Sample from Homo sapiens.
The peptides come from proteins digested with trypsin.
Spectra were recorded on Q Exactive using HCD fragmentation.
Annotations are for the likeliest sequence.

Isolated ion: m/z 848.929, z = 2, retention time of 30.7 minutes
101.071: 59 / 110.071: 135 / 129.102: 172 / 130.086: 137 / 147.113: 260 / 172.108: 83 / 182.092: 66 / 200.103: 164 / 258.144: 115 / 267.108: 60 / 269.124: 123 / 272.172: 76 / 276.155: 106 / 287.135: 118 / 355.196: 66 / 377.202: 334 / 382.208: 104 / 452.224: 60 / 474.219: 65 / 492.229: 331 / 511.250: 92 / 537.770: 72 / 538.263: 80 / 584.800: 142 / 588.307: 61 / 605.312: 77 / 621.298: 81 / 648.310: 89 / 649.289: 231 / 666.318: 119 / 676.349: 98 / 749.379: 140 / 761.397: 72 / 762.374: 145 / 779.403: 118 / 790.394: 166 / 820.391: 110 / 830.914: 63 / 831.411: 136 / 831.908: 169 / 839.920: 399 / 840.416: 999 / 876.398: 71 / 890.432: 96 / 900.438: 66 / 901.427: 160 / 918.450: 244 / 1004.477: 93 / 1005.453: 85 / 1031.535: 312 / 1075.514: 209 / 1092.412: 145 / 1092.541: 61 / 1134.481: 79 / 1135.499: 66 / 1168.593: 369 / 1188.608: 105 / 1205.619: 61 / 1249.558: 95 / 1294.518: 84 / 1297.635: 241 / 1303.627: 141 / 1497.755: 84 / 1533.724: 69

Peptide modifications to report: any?
Yep: deamidation on Q5.

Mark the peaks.
840.416: precursor-17^2+ | 839.920: precursor-18^2+ | 1168.593: y10 | 377.202: y3 | 492.229: y4 | 1031.535: y9 | 147.113: y1 | 918.450: y8 | 1297.635: y11 | 649.289: b6-17 | 1075.514: b10-17 | 129.102: y1-18 | 790.394: y7 | 200.103: b2 | 901.427: y8-17 | 762.374: b7-17 | 584.800: y10^2+ | 1303.627: b12-17 | 749.379: y13^2+ | 130.086: y1-17 | 110.071: Imm-H | 269.124: b3-18 | 666.318: b6 | 779.403: b7 | 287.135: b3 | 258.144: y2-18 | 276.155: y2 | 1188.608: b11-17 | 382.208: b4-18 | 676.349: y6 | 890.432: b8-17 | 1004.477: b9-17 | 511.250: b9^2+ | 648.310: b6-18 | 1497.755: y13 | 172.108: a2 | 538.263: b10-17^2+ | 605.312: y5 | 761.397: b7-18 | 537.770: b10-18^2+ | 1533.724: b14-17 | 182.092: b2-18 | 900.438: y8-18 | 474.219: y4-18 | 1092.541: b10 | 1205.619: b11 | 267.108: internal Q[Deamidated]H | 101.071: a1

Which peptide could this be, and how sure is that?
QASIQ[Deamidated]HIQNAIDTEK, 0.99

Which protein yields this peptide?
ATP synthase peripheral stalk subunit b, mitochondrial (ATP5PB, P24539), residues 140 to 154.